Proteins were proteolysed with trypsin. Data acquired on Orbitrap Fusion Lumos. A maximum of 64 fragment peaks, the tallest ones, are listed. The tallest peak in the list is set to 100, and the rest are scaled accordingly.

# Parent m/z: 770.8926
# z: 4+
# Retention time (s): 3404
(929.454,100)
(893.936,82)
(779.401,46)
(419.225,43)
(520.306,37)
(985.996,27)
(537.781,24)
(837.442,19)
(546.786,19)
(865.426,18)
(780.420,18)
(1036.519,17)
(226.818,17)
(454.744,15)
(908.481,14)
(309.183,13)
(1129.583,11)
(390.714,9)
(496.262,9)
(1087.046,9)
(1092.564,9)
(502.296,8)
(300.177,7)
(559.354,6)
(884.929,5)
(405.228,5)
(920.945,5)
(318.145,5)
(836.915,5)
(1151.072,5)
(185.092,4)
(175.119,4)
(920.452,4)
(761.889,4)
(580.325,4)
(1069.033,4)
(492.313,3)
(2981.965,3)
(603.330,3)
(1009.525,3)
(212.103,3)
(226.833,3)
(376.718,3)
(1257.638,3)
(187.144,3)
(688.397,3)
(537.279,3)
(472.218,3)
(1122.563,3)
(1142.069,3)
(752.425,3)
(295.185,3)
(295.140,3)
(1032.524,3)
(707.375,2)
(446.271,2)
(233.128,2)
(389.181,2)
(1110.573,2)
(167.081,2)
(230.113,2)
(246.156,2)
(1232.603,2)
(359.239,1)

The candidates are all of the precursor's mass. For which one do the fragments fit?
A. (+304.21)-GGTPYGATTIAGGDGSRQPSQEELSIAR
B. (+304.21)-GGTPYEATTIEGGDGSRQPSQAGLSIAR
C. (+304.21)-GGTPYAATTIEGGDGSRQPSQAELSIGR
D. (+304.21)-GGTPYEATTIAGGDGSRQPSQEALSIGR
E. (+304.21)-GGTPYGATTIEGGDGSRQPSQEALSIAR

A, (+304.21)-GGTPYGATTIAGGDGSRQPSQEELSIAR. b and y ions matched to peaks: 27 for A, 9 for B, 5 for C, 5 for D and 18 for E.

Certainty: 0.99
Peak assignments:
175.119,y1
246.156,y2
359.239,y3
446.271,y4
559.354,y5
688.397,y6
1032.524,y9
1129.583,y10
1257.638,y11
707.375,y12++
779.401,y14++
836.915,y15++
865.426,y16++
893.936,y17++
929.454,y18++
985.996,y19++
1036.519,y20++
1087.046,y21++
1122.563,y22++
1151.072,y23++
1232.603,y24++
520.306,b3
780.420,b5
837.442,b6
908.481,b7
1009.525,b8
1110.573,b9
884.929,y17-H2O++
920.452,y18-H2O++
920.945,y18-NH3++
1142.069,y23-H2O++
502.296,b3-H2O
1092.564,b9-H2O
492.313,a3
752.425,a5
167.081,int(PS-H2O)
185.092,int(PS)
212.103,int(GAT-H2O)
230.113,int(GAT)
318.145,int(PYG)
389.181,int(PYGA)